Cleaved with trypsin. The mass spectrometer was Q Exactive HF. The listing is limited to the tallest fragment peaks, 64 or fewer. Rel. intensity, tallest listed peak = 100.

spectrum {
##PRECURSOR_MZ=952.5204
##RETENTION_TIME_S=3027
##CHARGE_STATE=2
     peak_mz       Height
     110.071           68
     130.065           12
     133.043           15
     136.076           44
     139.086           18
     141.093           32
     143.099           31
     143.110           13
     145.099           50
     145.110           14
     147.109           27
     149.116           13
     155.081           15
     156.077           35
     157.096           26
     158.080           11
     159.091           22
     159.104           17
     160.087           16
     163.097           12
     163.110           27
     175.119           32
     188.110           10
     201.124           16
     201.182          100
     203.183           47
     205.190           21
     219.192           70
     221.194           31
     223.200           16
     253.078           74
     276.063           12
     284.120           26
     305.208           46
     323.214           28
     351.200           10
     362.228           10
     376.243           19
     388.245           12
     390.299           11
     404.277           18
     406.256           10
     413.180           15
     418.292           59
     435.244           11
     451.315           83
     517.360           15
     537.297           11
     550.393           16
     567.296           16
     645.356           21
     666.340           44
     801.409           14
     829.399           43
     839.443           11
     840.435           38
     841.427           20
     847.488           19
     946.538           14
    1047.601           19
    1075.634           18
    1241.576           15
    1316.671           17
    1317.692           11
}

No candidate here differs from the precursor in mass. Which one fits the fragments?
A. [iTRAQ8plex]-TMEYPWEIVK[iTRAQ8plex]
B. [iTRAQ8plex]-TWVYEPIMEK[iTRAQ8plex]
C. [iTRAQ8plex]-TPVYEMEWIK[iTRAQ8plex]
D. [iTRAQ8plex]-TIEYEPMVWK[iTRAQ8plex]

A
b and y ions matched in the spectrum: 7 for A, 2 for B, 2 for C and 2 for D.

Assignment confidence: very high
Peak assignments: 136.076 imm Y, 159.091 imm W, 305.208 cleaved tag, 406.256 b1, 451.315 y1, 537.297 b2, 666.340 b3, 801.409 a4, 829.399 b4, 1075.634 y6, 1241.576 b7